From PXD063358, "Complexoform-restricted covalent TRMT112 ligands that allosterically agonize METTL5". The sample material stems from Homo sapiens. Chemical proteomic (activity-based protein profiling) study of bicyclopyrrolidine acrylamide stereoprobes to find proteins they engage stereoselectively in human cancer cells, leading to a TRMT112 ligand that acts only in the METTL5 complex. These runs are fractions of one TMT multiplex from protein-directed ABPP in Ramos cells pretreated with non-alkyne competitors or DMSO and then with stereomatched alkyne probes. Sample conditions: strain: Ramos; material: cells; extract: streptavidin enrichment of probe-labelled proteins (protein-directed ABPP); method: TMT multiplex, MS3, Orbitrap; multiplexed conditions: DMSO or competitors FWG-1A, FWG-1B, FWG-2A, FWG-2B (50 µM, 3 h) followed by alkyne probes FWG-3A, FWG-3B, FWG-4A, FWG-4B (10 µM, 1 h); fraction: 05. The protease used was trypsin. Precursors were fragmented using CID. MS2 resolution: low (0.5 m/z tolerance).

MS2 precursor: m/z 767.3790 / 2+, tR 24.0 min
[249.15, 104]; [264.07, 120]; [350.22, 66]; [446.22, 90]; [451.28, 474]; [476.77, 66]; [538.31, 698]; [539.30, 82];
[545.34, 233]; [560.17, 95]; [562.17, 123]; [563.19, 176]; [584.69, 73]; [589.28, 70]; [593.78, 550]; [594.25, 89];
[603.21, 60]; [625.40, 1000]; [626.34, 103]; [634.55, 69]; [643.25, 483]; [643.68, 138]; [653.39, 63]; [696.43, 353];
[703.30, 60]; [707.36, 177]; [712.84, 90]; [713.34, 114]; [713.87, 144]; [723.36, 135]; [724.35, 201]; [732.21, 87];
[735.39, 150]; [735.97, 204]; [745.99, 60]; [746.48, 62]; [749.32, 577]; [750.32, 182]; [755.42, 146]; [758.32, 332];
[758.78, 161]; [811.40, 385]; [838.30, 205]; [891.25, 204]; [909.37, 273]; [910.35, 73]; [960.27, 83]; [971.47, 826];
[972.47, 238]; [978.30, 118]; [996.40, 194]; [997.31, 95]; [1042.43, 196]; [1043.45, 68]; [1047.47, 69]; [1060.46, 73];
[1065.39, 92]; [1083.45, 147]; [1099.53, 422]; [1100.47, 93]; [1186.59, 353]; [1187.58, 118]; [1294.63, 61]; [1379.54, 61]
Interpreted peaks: 451.28 is y1+ | 538.31 is y2+ | 625.40 is y3+ | 696.43 is y4+ | 811.40 is y5+ | 971.47 is y6+ | 1042.43 is y7+ | 1099.53 is y8+ | 1186.59 is y9+ | 593.78 is y9++ | 643.25 is y10++ | 249.15 is b2+ | 563.19 is b6+ | 723.36 is b7+ | 838.30 is b8+ | 909.37 is b9+ | 996.40 is b10+ | 1083.45 is b11+ | 584.69 is y9-H2O++ | 634.55 is y10-H2O++ | 545.34 is b6-H2O+ | 978.30 is b10-H2O+ | 1065.39 is b11-H2O+ | 758.32 is parent-H2O++ | 539.30 is y2+ M+1 | 626.34 is y3+ M+1 | 910.35 is b9+ M+1 | 972.47 is y6+ M+1 | 997.31 is b10+ M+1 | 1043.45 is y7+ M+1 | 1100.47 is y8+ M+1 | 1187.58 is y9+ M+1
ID: TFVSGAC[Carbamidomethyl]DASSK[TMTpro], almost certain, 99%
PTMs: carbamidomethylation on C7 and a TMTpro tag on K12 | Calculated mass: 1532.7465 Da | Precursor error: -2.0 ppm | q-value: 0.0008 | From protein: Guanine nucleotide-binding protein subunit beta-4 (GNB4, Q9HAV0) | Protein's organism: Homo sapiens | Precursor neutral mass: 1532.743 Da | Order not fixed by the main ion series: T1-F2